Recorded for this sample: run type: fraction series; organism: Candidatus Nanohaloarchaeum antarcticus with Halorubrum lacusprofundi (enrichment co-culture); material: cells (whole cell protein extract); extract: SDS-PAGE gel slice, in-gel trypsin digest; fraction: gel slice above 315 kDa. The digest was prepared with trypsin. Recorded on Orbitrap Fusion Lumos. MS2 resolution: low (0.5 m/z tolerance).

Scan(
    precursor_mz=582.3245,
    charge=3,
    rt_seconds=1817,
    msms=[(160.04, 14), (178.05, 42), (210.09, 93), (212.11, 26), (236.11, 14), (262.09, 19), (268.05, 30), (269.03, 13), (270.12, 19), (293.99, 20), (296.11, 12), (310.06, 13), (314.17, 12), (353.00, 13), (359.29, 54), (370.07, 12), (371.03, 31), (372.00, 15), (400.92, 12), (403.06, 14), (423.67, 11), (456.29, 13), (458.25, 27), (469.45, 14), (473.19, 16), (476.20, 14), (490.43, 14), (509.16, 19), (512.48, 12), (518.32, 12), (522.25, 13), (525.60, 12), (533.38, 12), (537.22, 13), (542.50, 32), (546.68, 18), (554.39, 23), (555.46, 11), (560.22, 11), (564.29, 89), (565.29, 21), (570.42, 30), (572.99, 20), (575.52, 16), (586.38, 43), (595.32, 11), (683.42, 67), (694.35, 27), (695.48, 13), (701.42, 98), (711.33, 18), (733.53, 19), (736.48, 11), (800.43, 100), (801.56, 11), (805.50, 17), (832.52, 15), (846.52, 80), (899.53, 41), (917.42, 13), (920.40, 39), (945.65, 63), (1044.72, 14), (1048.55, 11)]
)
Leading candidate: IKGAAEIYVVDQVPSR
ID confidence: 0.99
PTMs: none
Calculated mass: 1743.9519 Da
Intensity explained: 41%
Bond coverage: 9 of 15
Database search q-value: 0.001
Neutral mass: 1743.952 Da
Residues the ladder does not order: I1-E6, S15-R16
Peak labels: 262.09 y2 +SR, 359.29 y3 +P, 458.25 y4 +V, 586.38 y5 +Q, 701.42 y6 +D, 800.43 y7 +V, 400.92 y7^2, 899.53 y8 +V, 570.42 b6, 683.42 b7 +I, 846.52 b8 +Y, 945.65 b9 +V, 1044.72 b10 +V, 733.53 b14-H2O^2, 801.56 y7 iso1